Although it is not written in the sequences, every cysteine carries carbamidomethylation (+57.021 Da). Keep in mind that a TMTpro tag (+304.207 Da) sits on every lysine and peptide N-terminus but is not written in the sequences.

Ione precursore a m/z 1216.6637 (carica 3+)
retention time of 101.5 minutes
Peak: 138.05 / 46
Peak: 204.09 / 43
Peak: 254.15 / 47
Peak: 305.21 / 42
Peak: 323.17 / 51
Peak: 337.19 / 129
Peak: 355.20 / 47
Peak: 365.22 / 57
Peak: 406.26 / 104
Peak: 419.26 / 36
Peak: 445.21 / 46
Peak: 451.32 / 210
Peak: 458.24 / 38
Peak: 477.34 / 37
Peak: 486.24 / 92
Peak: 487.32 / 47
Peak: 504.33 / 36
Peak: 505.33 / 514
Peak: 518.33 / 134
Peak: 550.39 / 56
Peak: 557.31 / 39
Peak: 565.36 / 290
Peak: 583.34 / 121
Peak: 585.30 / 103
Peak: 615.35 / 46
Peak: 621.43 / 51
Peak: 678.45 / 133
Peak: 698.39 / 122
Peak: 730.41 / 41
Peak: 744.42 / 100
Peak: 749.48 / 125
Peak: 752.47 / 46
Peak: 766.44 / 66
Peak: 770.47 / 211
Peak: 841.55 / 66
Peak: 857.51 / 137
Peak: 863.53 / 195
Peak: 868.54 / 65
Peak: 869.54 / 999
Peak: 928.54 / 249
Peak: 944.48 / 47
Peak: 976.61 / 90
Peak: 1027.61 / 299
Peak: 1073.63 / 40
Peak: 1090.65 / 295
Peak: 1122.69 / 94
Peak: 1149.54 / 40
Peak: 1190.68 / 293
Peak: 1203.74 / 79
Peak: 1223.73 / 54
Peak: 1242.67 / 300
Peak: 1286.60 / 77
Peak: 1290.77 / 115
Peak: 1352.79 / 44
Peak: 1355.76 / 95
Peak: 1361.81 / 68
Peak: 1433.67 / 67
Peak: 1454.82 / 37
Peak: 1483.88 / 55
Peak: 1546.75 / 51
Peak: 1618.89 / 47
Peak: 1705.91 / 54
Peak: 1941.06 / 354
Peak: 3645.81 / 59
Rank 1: TVPPAVPGVTFLSGGQSEEEASINLNAINK
Match confidence: very strong, 99%
PTMs: only the fixed ones
Theoretical neutral mass: 3646.9703 Da
Error: -0.3 ppm
Explained intensity: 53%
Bonds covered: 17 of 29
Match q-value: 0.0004
Precursor neutral mass: 3646.969 Da
Residues the ladder does not order: P3-A5, P7-V9, F11-L12, S13-E20
Peak labels: 254.15 int(VPG), 305.21 tag ion, 355.20 int(PGVT), 365.22 int(VPPA), 406.26 b1, 451.32 y1, 477.34 a2, 487.32 b2-H2O, 505.33 b2, 565.36 y2, 615.35 int(PGVTFL), 678.45 y3, 749.48 y4, 752.47 b5-H2O, 770.47 b5, 841.55 a6, 863.53 y5, 869.54 b6, 976.61 y6, 1073.63 y7-NH3, 1090.65 y7, 1122.69 b9, 1203.74 y8, 1223.73 b10, 1290.77 y9, 1352.79 b11-H2O, 1361.81 y10, 1483.88 b12

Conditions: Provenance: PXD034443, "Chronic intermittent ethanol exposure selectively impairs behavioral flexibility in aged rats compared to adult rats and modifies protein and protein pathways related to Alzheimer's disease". Taxon: Rattus norvegicus. Conditions of this sample: material: hippocampus; time: aged (70 weeks old at start); tmt mix: ethanol gavage and water gavage rats; fraction: 6. The sample was digested using trypsin. Source instrument: Q Exactive HF.